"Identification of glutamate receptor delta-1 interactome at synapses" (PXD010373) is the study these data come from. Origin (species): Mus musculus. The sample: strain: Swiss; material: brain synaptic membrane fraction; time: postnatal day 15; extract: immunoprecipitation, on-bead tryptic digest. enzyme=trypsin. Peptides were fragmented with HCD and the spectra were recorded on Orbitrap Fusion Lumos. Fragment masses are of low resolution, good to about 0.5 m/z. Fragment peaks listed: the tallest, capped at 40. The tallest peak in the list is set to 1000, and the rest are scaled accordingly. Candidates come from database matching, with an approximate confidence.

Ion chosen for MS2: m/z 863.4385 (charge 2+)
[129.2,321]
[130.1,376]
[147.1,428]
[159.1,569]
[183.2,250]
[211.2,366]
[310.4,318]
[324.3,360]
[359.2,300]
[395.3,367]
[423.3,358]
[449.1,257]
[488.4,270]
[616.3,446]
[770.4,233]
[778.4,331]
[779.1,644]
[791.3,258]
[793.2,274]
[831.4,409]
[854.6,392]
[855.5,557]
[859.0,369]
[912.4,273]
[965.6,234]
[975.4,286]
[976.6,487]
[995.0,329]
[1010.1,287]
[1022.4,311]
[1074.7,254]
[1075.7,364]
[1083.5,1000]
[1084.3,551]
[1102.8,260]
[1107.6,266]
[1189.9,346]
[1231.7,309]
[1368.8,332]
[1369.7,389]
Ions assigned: 147.1 [y1] | 423.3 [y3] | 1107.6 [y9] | 1369.7 [y11] | 778.4 [y12^2] | 129.2 [y1-18] | 854.6 [precursor-18^2] | 159.1 [immonium W]
Best hit: VAWFDQQNGRTYLK (probable, 90%)
Elemental formula: C79H116N22O22
Mass error: -0.6 ppm
Matched intensity: 21%
From protein: H1.10 linker histone (H1f10, A0A991ENW0)
Species: Mus musculus
Measured neutral mass: 1724.862 Da
Order not shown by the fragments: V1-A2, F4-D5, Q6-T11, Y12-L13